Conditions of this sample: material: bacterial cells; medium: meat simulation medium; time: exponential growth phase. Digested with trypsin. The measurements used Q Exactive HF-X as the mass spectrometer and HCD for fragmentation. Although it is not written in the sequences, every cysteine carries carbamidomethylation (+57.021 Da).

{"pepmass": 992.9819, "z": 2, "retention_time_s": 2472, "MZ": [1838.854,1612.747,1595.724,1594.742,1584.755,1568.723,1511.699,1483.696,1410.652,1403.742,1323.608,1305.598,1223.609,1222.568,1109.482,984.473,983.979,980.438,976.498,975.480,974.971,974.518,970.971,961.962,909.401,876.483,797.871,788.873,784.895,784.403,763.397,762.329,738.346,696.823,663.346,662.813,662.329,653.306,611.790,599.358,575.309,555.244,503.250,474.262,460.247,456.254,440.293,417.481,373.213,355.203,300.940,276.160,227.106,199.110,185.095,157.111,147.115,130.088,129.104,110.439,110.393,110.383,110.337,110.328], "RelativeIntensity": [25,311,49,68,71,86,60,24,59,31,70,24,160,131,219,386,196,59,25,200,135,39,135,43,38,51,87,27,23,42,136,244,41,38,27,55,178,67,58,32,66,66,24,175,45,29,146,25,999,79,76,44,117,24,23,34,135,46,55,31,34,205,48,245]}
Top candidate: RNMTGSDFAEITSTTPEK
Assignment confidence: 0.99
Mods: none
Molecular formula: C82H133N23O32S
Explained intensity: 66%
Cleavages seen: 12 of 17
Order not shown by the fragments: R1-T4, G5-D7
Labelled peaks: {"y1-H2O": 129.104, "y1-NH3": 130.088, "y1": 147.115, "TP internal": 199.110, "PE internal": 227.106, "y2": 276.160, "y3-H2O": 355.203, "y3": 373.213, "y4-H2O": 456.254, "y4": 474.262, "b4": 503.250, "b10 2+": 555.244, "y5": 575.309, "b11 2+": 611.790, "b12-H2O 2+": 653.306, "b13-H2O 2+": 696.823, "b7": 762.329, "y7": 763.397, "b15-H2O 2+": 797.871, "y8": 876.483, "b8": 909.401, "b9": 980.438, "precursor-H2O 2+": 983.979, "precursor-NH3 2+": 984.473, "b10": 1109.482, "b11": 1222.568, "b12-H2O": 1305.598, "b12": 1323.608, "b13": 1410.652, "a14": 1483.696, "b14": 1511.699, "a15": 1584.755, "b15-H2O": 1594.742, "b15-NH3": 1595.724, "b15": 1612.747, "b17": 1838.854}